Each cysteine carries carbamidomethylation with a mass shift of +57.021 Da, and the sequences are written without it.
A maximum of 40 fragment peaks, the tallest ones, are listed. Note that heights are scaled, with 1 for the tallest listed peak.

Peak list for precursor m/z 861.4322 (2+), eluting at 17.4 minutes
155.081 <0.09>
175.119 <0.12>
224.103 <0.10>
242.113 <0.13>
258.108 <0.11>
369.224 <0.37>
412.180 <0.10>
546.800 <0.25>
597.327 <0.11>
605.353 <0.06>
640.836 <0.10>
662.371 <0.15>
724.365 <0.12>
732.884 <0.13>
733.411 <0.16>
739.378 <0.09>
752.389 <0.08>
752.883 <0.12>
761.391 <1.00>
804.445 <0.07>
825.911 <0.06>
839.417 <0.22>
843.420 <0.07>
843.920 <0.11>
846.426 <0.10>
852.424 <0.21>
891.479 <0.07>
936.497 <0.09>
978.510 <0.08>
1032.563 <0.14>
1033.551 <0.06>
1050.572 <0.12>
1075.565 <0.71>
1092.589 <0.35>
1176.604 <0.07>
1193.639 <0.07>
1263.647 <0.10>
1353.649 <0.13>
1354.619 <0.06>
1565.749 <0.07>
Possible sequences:
#1 AEGPSSTPSSAAGPRPPR (90%)
Calculated monoisotopic mass: 1720.8493 Da
Error: +0.3 ppm
Bond coverage: 8 of 17
Residues the ladder does not order: P4-S5, P8-R15
Explained peaks: 155.08 -> int(GP); 175.12 -> y1; 224.10 -> int(GPS-H2O); 242.11 -> int(GPS); 258.11 -> b3; 369.22 -> y3; 546.80 -> y11^2+; 597.33 -> y12^2+; 605.35 -> y5-NH3; 640.84 -> y13^2+; 662.37 -> y6-NH3; 724.37 -> y15-NH3^2+; 732.88 -> y15^2+; 733.41 -> y7-NH3; 752.39 -> y16-H2O^2+; 752.88 -> y16-NH3^2+; 761.39 -> y16^2+; 804.45 -> y8-NH3; 825.91 -> y17^2+; 852.42 -> prec-H2O^2+; 891.48 -> y9-NH3; 978.51 -> y10-NH3; 1075.57 -> y11-NH3; 1092.59 -> y11; 1176.60 -> y12-NH3; 1193.64 -> y12; 1263.65 -> y13-NH3; 1353.65 -> b15

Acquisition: The sample: run type: standard. Fragmentation mode: HCD. These are synthetic peptides, not a digest.